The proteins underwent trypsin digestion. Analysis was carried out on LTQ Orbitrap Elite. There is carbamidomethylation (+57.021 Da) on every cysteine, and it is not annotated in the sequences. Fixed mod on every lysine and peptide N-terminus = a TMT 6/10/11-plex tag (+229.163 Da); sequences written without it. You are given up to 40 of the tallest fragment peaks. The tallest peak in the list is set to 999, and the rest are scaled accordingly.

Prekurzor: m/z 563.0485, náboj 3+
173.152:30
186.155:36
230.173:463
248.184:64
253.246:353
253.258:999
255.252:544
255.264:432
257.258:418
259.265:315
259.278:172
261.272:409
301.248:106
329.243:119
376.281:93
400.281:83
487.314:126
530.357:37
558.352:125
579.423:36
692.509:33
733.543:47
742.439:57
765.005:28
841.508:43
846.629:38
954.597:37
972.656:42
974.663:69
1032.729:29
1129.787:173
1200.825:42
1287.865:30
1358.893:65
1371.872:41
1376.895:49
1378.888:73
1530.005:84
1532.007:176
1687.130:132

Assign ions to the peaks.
[(230.173, "cleaved tag"), (1129.787, "y6"), (1687.130, "parent"), (487.314, "b3"), (558.352, "b4"), (329.243, "b1"), (301.248, "a1"), (376.281, "y1"), (400.281, "b2"), (1358.893, "y9"), (742.439, "b6"), (733.543, "y2"), (841.508, "b7"), (1200.825, "y7"), (846.629, "y3"), (530.357, "a4"), (954.597, "b8"), (1287.865, "y8"), (1032.729, "y5")]

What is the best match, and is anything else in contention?
VASAPSVIKK [0.90]